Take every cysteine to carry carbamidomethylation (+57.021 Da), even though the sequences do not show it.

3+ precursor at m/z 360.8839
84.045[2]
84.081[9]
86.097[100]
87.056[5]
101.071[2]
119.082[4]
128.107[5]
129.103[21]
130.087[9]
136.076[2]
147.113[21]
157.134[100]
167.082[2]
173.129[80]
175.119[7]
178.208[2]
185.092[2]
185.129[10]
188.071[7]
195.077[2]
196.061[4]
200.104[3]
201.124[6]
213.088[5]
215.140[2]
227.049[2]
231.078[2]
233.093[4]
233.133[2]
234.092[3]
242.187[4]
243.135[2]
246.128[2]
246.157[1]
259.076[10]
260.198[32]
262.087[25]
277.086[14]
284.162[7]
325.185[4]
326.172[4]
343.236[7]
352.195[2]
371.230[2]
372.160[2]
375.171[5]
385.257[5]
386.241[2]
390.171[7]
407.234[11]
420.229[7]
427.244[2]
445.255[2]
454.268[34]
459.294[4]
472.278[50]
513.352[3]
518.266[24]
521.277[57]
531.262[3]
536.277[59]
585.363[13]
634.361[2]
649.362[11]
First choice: ILITKAT(ph)LK - toss-up; alternatively ILIT(ph)KATLK - long shot
Neutral mass: 1079.630 Da
Assignments (first sequence):
- y1, 147.11
- y2, 260.20
- y1-18, 129.10
- y1-17, 130.09
- y2-18, 242.19
- y3-98, 343.24
- immonium K-17, 84.08
- immonium L/I, 86.10

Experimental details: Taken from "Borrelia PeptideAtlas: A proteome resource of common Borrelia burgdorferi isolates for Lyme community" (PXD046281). The origin of the sample is Borreliella burgdorferi. The sample: run type: fraction series; strain: B31-5A4; extract: total proteome, high pH reversed-phase fractionation; fraction: fraction 13.